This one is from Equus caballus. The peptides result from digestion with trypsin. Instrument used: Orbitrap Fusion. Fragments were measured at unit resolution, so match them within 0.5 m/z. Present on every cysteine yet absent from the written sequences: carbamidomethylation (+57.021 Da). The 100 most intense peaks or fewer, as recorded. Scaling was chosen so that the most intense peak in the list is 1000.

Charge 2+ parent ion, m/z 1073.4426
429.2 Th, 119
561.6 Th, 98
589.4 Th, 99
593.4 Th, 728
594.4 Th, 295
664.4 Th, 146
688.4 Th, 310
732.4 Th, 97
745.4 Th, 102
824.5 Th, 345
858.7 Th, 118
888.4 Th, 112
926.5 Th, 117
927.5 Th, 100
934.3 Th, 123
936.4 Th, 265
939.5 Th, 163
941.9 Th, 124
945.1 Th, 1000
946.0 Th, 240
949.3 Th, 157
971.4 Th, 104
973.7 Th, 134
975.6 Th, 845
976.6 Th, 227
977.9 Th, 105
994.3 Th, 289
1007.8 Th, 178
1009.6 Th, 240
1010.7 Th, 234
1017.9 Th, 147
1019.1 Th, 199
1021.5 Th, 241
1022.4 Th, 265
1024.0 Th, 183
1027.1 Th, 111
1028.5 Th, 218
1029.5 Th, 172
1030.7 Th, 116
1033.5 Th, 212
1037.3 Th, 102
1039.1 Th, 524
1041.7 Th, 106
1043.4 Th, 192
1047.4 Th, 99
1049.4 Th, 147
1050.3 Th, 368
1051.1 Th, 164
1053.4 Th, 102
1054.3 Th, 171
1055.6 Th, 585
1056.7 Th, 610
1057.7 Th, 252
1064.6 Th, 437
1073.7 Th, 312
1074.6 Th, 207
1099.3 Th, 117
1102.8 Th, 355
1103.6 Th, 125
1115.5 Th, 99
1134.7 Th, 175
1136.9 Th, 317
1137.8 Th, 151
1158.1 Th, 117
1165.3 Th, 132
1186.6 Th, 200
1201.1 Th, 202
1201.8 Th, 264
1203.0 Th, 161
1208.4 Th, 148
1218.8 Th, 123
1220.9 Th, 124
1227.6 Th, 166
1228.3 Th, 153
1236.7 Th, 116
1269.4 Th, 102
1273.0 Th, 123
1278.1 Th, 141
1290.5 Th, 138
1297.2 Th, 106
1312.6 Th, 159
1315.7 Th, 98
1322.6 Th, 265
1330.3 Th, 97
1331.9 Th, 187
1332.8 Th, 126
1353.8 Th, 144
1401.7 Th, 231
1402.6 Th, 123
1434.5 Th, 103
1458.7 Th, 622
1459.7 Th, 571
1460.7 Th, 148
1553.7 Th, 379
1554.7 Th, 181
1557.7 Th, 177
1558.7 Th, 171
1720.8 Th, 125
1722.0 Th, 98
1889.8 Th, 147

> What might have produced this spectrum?
CPPAYVGSSCQDCAPGYTR [very strong]

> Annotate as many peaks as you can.
m/z 945.1: y17++
m/z 593.4: y5
m/z 1458.7: y13
m/z 1459.7: y13 13C
m/z 1064.6: precursor-H2O++
m/z 1553.7: b14
m/z 824.5: y7
m/z 688.4: b6
m/z 594.4: y5 13C
m/z 1322.6: b12
m/z 1401.7: y12
m/z 1554.7: b14 13C
m/z 1557.7: y14
m/z 1558.7: y14 13C
m/z 1227.6: y10
m/z 939.5: y8
m/z 664.4: y6
m/z 1720.8: y15
m/z 1402.6: y12 13C
m/z 745.4: b7
m/z 589.4: b5
m/z 1722.0: y15 13C

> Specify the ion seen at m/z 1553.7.
Peak at m/z 1553.7, assigned b14: the first 14 residues (CPPAYVGSSCQDCA), charge 1+.

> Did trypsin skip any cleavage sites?
Count: 0.